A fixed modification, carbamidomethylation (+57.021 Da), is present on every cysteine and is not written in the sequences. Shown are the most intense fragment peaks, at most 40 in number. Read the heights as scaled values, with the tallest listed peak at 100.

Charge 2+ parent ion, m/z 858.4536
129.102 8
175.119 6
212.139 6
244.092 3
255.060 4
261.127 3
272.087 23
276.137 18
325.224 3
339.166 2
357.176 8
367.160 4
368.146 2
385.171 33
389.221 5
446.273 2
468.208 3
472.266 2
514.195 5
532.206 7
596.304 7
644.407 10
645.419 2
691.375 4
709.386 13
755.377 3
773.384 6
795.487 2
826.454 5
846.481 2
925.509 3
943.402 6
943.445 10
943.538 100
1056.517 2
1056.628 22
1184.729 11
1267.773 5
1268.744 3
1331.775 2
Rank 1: [Carbamyl]-N[Deamidated]ELMKLPSDVVTAVR
Assignment confidence: 90%
Other contenders: none close
Modified residues: carbamylation on the N-terminus and deamidation on N1
Chemical formula: C73H126N20O25S
Error: +0.2 ppm
Explained intensity: 40%
Bonds covered: 6 of 14
Protein match: Ornithine aminotransferase, mitochondrial (OAT, P04181)
Taxon: Homo sapiens
Neutral mass: 1714.893 Da
Order taken from the database: N1-M4, K5-L6, S8-D9, T12-V14
Matched peaks: y1+ (175.119), y4+ (446.273), y9++ (472.266), b4-H2O+ (514.195), b4+ (532.206), y6+ (644.407), b6-H2O+ (755.377), b6+ (773.384), y8+ (846.481), y9-H2O+ (925.509), y9+ (943.538)

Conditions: The sample was sourced from Homo sapiens. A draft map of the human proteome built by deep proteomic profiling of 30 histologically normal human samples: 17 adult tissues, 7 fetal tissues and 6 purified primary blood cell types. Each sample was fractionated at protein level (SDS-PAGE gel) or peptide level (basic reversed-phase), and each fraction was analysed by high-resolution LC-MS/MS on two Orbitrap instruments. Digestion protease: trypsin. For these spectra the fragmentation method was HCD.